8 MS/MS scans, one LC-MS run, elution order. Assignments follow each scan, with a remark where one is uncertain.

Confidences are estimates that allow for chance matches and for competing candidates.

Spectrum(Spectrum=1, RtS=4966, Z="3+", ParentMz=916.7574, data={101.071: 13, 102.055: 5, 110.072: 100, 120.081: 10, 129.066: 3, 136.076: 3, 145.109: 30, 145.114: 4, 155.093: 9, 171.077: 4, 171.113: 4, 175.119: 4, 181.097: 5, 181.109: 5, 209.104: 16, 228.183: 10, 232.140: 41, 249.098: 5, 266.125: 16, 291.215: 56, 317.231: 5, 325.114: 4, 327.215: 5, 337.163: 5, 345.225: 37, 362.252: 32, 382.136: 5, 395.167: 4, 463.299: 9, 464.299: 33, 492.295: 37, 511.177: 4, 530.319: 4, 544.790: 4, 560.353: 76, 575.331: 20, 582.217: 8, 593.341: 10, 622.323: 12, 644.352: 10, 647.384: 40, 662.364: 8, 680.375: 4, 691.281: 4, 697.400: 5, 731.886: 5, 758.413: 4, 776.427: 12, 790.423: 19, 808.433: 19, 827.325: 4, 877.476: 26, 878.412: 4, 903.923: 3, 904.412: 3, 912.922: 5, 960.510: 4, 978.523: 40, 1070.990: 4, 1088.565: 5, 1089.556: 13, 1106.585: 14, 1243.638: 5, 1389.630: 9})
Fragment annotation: 101.071 (imm(Q)), 102.055 (imm(E)), 110.072 (imm(H)), 120.081 (imm(F)), 145.109 (whole tag), 181.109 (internal-AH-CO), 209.104 (internal-AH), 232.140 (b1), 266.125 (internal-HQ), 291.215 (y1), 317.231 (a2), 327.215 (b2-H2O), 337.163 (internal-AHQ), 345.225 (b2), 362.252 (y2), 395.167 (internal-GEAH), 463.299 (y3), 464.299 (a3), 492.295 (b3), 544.790 (y9-H2O++), 560.353 (y4), 575.331 (b4-H2O), 593.341 (b4), 622.323 (y10++), 647.384 (y5), 662.364 (b5-H2O), 680.375 (b5), 758.413 (y6-H2O), 776.427 (y6), 790.423 (b6-H2O), 808.433 (b6), 877.476 (y7), 878.412 (y16-H3PO4++), 960.510 (y8-H2O), 978.523 (y8), 1088.565 (y9-H2O), 1089.556 (y9-NH3), 1106.585 (y9), 1243.638 (y10)
Assignment: [+144.1021]-SLFTSQSS[+79.9663]GEGEAHQTTESPTAK[+144.1021] (likely); or [+144.1021]-SLFTSQS[+79.9663]SGEGEAHQTTESPTAK[+144.1021] (unlikely)

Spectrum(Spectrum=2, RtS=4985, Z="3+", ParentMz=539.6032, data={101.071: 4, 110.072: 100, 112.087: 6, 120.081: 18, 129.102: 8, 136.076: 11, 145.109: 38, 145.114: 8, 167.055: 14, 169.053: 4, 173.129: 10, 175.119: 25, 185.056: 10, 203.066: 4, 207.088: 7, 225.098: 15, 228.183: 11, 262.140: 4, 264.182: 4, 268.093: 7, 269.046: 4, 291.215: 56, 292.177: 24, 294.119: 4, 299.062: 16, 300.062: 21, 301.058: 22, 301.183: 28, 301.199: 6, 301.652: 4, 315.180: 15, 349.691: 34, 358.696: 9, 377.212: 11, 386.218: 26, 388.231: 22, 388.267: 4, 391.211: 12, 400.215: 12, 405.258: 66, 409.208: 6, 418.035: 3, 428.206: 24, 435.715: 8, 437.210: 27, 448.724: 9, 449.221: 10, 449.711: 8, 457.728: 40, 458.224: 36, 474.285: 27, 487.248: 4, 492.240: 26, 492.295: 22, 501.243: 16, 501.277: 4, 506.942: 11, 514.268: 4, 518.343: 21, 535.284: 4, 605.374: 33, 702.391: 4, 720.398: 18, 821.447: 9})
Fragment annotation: 110.072 (imm(H)), 120.081 (imm(F)), 145.109 (whole tag), 185.056 (internal-DS-H2O), 203.066 (internal-DS), 207.088 (internal-SH-H2O), 225.098 (internal-SH), 264.182 (a1), 291.215 (y1), 292.177 (b1), 315.180 (b4++), 349.691 (b5-H3PO4++), 388.231 (y2-NH3), 400.215 (b6-H3PO4++), 405.258 (b2), 457.728 (b7-H3PO4++), 474.285 (b3-H2O), 492.295 (b3), 501.243 (b8-H3PO4++), 506.942 (precursor-H3PO4+++), 514.268 (y8-H3PO4++), 518.343 (y3), 605.374 (y4), 702.391 (y5-H2O), 720.398 (y5), 821.447 (y6)
Assignment: [+144.1021]-FLSHS[+79.9663]TDSLNK[+144.1021] (probable)

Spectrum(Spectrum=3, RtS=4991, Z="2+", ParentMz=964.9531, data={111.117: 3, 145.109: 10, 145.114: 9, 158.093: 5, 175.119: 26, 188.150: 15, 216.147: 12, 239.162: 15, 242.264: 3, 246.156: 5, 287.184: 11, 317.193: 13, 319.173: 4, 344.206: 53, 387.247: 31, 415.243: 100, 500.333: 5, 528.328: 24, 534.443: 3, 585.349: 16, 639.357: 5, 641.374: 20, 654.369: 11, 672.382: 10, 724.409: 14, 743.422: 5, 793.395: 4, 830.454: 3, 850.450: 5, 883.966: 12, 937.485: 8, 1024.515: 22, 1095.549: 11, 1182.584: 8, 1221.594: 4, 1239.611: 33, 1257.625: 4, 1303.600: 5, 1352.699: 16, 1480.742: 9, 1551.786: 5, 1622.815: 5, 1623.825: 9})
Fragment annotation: 145.109 (whole tag), 158.093 (y1-NH3), 175.119 (y1), 188.150 (a1), 216.147 (b1), 246.156 (y2), 287.184 (b2), 317.193 (y3), 344.206 (b3), 387.247 (a4), 415.243 (b4), 500.333 (a5), 528.328 (b5), 585.349 (b6), 641.374 (y6), 654.369 (b7-H2O), 672.382 (b7), 724.409 (y7-CH4SO), 743.422 (b8), 830.454 (b9), 1303.600 (y14-H3PO4)
Assignment: [+144.1021]-AAGALGSASS[+79.9663]GSM[+15.9949]PNLAAR (possible); or [+144.1021]-AAGALGSASSGS[+79.9663]M[+15.9949]PNLAAR (possible)

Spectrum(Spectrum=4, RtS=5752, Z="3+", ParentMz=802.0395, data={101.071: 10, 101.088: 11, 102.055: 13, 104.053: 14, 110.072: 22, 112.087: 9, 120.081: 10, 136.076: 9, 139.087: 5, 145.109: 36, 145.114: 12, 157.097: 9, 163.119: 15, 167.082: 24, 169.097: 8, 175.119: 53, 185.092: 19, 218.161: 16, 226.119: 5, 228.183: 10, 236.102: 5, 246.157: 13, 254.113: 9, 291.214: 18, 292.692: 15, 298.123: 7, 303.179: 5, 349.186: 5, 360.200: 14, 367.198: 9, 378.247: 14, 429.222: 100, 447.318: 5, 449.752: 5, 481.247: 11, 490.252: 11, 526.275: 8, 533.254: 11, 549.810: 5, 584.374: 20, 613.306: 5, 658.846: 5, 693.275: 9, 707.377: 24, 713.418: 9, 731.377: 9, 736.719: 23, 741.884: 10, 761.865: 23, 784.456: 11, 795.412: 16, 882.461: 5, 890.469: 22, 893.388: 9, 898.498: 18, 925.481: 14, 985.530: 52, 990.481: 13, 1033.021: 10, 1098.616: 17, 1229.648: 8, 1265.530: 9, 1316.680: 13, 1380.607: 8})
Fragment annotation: 102.055 (imm(E)), 104.053 (imm(M)), 110.072 (imm(H)), 112.087 (imm(R-NH3)), 145.109 (whole tag), 157.097 (internal-PS-CO), 167.082 (internal-PS-H2O), 175.119 (y1), 185.092 (internal-PS), 218.161 (a1), 246.157 (b1), 292.692 (y3++), 360.200 (b2), 429.222 (b3-H3PO4), 447.318 (y2), 449.752 (y6++), 526.275 (b4-H3PO4), 549.810 (y8++), 584.374 (y3), 613.306 (b5-H3PO4), 658.846 (y10++), 693.275 (b5-H2O), 707.377 (y11++), 713.418 (y4), 741.884 (y12-H3PO4++), 784.456 (y5), 890.469 (y15-H3PO4++), 893.388 (b7-H3PO4), 898.498 (y6), 985.530 (y7), 1098.616 (y8), 1229.648 (y9), 1316.680 (y10)
Assignment: [+144.1021]-TNS[+79.9663]PSIS[+79.9663]PSMLSNAEHK[+144.1021]R (confident)

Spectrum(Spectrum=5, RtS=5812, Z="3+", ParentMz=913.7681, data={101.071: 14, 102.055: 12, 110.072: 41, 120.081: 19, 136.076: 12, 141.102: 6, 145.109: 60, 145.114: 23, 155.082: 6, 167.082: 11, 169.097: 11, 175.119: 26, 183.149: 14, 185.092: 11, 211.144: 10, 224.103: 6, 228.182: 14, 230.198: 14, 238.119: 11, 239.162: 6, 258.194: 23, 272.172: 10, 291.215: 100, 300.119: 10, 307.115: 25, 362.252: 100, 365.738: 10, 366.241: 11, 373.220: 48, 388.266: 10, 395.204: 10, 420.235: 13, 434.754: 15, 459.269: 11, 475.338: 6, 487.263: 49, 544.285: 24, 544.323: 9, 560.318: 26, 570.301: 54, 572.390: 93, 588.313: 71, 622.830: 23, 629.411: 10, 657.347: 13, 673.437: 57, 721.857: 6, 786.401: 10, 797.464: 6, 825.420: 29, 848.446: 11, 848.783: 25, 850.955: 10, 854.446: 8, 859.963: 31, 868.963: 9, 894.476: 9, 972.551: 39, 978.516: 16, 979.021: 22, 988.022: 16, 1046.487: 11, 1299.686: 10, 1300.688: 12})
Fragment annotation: 102.055 (imm(E)), 141.102 (internal-PA-CO), 145.109 (whole tag), 167.082 (internal-PS-H2O), 169.097 (internal-PA), 183.149 (internal-PI-CO), 185.092 (internal-PS), 211.144 (internal-PI), 230.198 (a1), 258.194 (b1), 291.215 (y1), 300.119 (internal-PSD), 362.252 (y2), 373.220 (b2), 459.269 (a3), 475.338 (y3), 487.263 (b3), 560.318 (a4), 570.301 (b4-H2O), 572.390 (y4), 588.313 (b4), 673.437 (y5), 825.420 (b7-H3PO4), 859.963 (y15-H3PO4++), 972.551 (y8), 1299.686 (y11), 1300.688 (y11 isotope)
Assignment: [+144.1021]-LDNTPAS[+79.9663]PPRS[+79.9663]PTEPSDTPIAK[+144.1021] (probable)

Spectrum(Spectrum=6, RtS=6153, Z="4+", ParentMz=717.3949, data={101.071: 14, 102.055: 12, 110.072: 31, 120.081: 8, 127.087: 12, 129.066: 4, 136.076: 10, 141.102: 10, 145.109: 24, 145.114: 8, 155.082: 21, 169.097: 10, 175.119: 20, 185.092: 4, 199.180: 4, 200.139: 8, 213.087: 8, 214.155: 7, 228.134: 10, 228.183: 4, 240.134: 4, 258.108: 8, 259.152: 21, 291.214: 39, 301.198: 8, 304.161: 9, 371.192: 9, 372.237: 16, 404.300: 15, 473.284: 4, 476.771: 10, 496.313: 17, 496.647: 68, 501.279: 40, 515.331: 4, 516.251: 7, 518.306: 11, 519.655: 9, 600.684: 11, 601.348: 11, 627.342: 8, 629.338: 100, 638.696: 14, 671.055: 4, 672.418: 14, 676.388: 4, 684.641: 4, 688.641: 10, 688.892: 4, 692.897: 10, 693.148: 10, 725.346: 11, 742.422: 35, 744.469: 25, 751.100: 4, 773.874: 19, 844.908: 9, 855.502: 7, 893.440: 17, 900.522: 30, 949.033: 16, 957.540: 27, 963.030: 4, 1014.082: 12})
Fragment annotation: 101.071 (imm(Q)), 102.055 (imm(E)), 145.109 (whole tag), 200.139 (internal-LN-CO), 228.134 (internal-LN), 258.108 (internal-EQ), 259.152 (b1), 291.214 (y1), 371.192 (internal-LEQ), 372.237 (b2), 404.300 (y2), 473.284 (a3), 496.647 (y9+++), 501.279 (b3), 515.331 (y3-H2O), 629.338 (b4), 692.897 (precursor-H3PO4++++), 693.148 (precursor-H3PO4++++ isotope), 742.422 (b5), 744.469 (y9++), 855.502 (b6), 900.522 (y13-H3PO4++), 957.540 (y14-H3PO4++), 1014.082 (y15-H3PO4++)
Assignment: [+144.1021]-NLEQILNGGES[+79.9663]PK[+144.1021]QK[+144.1021]GQEIK[+144.1021] (confident)

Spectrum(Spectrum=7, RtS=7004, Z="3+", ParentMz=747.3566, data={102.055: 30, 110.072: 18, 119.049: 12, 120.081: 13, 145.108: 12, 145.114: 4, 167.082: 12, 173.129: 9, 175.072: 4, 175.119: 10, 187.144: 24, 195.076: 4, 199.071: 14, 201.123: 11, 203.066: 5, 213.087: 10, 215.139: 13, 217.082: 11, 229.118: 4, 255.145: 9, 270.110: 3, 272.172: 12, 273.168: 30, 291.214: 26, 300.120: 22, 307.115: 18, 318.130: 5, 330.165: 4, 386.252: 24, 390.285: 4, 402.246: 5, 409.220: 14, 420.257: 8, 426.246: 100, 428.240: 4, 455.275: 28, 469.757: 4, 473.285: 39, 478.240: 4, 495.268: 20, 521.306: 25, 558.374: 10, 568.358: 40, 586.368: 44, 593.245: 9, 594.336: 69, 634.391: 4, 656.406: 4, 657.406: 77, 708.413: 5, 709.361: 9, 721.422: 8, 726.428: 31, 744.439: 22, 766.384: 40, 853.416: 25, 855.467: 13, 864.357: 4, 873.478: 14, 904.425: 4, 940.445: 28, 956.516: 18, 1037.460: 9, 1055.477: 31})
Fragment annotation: 102.055 (imm(E)), 145.108 (whole tag), 173.129 (internal-IS-CO), 175.072 (internal-SS), 175.119 (y1), 187.144 (internal-TL-CO), 199.071 (internal-SE-H2O), 201.123 (internal-IS), 203.066 (internal-DS), 215.139 (internal-TL), 217.082 (internal-SE), 229.118 (internal-LD), 255.145 (y2-NH3), 272.172 (y2), 273.168 (b1), 300.120 (internal-SET-H2O), 318.130 (internal-SET), 330.165 (internal-TLD), 386.252 (b2), 409.220 (y4-NH3), 426.246 (y4), 455.275 (b3-H2O), 473.285 (b3), 495.268 (y5-H3PO4), 558.374 (a4), 568.358 (b4-H2O), 586.368 (b4), 593.245 (y5), 594.336 (y6-H3PO4), 657.406 (b5), 709.361 (y7-H3PO4), 726.428 (b6-H2O), 744.439 (b6), 766.384 (y8-H3PO4), 853.416 (y9-H3PO4), 855.467 (b7-H2O), 864.357 (y8), 873.478 (b7), 940.445 (y10-H3PO4), 956.516 (b8-H2O), 1055.477 (y11-H3PO4)
Assignment: [+144.1021]-QISLASETLDSSGDVS[+79.9663]PGPR (confident)

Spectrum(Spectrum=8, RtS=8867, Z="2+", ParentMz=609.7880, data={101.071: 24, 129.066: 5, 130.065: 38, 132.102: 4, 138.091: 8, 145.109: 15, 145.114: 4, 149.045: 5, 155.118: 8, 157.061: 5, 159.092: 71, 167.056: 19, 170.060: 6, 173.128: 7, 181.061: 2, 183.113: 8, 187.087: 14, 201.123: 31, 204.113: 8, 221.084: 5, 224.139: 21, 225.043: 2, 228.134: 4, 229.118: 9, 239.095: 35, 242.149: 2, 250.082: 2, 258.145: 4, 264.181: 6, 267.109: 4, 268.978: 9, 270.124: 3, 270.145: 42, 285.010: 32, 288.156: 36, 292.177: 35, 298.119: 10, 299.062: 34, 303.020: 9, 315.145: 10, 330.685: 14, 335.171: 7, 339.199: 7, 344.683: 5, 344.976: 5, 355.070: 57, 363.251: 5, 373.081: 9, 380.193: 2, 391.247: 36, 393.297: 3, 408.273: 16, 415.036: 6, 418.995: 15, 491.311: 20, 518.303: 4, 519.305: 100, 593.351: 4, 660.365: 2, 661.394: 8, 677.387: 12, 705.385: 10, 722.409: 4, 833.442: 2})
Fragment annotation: 101.071 (imm(Q)), 132.102 (y1), 145.109 (whole tag), 159.092 (imm(W)), 201.123 (y2-H3PO4), 264.181 (a1), 288.156 (y3-H3PO4), 292.177 (b1), 363.251 (a2), 391.247 (b2), 491.311 (a3), 519.305 (b3), 677.387 (a4), 705.385 (b4), 833.442 (b5)
Assignment: [+144.1021]-FVQWQSS[+79.9663]I (likely); or [+144.1021]-FVQWQS[+79.9663]SI (unlikely)

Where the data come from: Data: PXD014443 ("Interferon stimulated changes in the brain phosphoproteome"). Source species: Mus musculus. Conditions of this sample: material: primary astrocytes; extract: singly phosphorylated peptides; fraction: 2. Peptides were produced with trypsin as the protease. The data come from Q Exactive.